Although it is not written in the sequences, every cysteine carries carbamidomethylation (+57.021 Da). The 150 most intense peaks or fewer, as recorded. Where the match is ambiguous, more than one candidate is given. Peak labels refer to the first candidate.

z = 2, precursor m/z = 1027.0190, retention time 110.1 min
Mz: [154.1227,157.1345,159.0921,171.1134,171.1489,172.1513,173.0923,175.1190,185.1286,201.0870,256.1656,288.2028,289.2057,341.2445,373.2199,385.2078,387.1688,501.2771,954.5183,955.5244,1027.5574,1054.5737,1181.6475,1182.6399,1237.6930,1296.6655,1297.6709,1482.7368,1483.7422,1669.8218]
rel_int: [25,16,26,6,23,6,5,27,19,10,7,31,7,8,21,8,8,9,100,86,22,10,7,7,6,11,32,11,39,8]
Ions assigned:
175.12  y1 +R
373.22  y3 +PT
501.28  y4 +Q
954.52  y8
1181.65  y10 +QV
1296.67  y11 +D
1482.74  y12 +W
185.13  b2 +AI
256.17  b3 +A
385.21  b4 +E
157.13  a2
171.11  internal-AV
173.09  internal-AE-CO
201.09  internal-AE
387.17  internal-AEW
159.09  imm. W
955.52  y8 13C
Sequence: AIAEWWDQVPWAVQPTR - 0.99
Mods: none
Formula: C97H137N25O25
Matched intensity: 63%
Bonds covered: 10 of 16
Order taken from the database: A1-I2, Q8-V9, P10-V13, P15-T16

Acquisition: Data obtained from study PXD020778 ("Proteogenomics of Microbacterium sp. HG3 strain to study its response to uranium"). Origin (species): Microbacterium sp. Sample details: strain: HG3. Enzymatic digestion was performed using trypsin. Measurements were performed with Q Exactive HF as the instrument.